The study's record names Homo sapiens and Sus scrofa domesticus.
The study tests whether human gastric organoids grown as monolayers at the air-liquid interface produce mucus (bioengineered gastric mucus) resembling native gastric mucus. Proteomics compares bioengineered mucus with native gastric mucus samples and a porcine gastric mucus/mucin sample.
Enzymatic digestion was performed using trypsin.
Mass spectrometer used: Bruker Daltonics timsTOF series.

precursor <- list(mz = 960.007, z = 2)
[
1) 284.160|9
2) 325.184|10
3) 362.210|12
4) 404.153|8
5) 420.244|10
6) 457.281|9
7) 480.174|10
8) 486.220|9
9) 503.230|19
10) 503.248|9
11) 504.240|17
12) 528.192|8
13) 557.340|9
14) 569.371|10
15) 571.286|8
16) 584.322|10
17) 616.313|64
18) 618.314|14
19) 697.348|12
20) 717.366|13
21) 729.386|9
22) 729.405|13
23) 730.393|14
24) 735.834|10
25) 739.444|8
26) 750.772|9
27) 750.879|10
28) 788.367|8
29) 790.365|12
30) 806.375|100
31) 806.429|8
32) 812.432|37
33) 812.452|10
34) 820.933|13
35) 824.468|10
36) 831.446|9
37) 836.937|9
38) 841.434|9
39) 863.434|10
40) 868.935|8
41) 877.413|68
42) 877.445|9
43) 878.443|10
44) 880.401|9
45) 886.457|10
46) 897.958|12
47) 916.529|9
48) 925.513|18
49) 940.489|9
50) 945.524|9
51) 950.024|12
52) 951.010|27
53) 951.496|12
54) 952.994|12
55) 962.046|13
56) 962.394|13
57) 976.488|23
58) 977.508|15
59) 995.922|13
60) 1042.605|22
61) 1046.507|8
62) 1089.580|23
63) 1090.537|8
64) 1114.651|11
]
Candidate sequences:
1. IC(+57.02)TQLLTLVAPEC(+57.02)SVSK, confident, 99%
PTMs: carbamidomethylation on C2 and carbamidomethylation on C13
Elemental formula: C82H143N21O27S2
Matched intensity: 46%
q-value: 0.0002
Protein match: Mucin-6 (MUC6, Q6W4X9)
Fragment ions: y4 420.244; b4 503.230; b5 616.313; b6 729.405; y7-H2O 788.367; y7 806.375; b7-H2O 812.432; y8 877.413; b8-H2O 925.513; p-H2O(2+) 951.010; p-NH3(2+) 951.496; y9 976.488; b9 1042.605; y10 1089.580